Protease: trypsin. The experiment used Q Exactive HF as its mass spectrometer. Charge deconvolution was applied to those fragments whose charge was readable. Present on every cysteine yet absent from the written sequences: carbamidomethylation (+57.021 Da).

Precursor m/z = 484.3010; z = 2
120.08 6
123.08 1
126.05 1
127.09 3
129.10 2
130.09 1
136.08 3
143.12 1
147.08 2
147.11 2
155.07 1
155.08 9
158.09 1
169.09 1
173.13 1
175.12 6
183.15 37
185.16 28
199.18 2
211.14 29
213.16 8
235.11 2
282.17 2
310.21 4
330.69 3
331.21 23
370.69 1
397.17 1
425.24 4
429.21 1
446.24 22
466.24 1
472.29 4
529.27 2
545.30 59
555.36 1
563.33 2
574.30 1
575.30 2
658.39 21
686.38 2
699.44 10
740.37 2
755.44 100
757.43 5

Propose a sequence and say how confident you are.
LVPLVN(+0.98)GVR [near certain]

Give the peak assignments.
175.12 is y1 | 331.21 is y3 | 446.24 is y4 | 545.30 is y5 | 658.39 is y6 | 755.44 is y7 | 213.16 is b2 | 310.21 is b3 | 158.09 is y1-17 | 429.21 is y4-17 | 185.16 is a2 | 183.15 is int. PL-28 | 211.14 is int. PL | 425.24 is int. PLVN(+0.98)

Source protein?
Monofunctional C1-tetrahydrofolate synthase, mitochondrial (MTHFD1L, Q6UB35), residues 522 to 530.